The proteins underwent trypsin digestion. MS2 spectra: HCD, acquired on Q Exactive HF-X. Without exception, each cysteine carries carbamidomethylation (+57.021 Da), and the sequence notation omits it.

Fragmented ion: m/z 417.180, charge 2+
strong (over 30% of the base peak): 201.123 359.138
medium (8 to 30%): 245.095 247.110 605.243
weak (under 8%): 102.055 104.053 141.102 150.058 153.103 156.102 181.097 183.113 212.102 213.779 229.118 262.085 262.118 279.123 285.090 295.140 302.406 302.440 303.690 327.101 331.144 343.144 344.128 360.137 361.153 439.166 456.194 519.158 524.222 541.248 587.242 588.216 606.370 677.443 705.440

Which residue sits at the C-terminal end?
Methionine, i.e. M.

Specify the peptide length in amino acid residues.
7 residues in total.

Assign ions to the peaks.
y1	150.058
y2	247.110
y3	361.153
y5	605.243
b2	229.118
b5	587.242
y3-H2O	343.144
y3-NH3	344.128
y5-NH3	588.216
a2	201.123
internal-NP	212.102
internal-PM[+15.9949]	245.095
internal-M[+15.9949]N	262.085
internal-PM[+15.9949]N	359.138
internal-PM[+15.9949]NP	456.194
imm M	104.053

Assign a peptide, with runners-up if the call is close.
DIPM[+15.9949]NPM (fairly confident) / DIP[+15.9949]MNPM (doubtful)
Localization is not certain.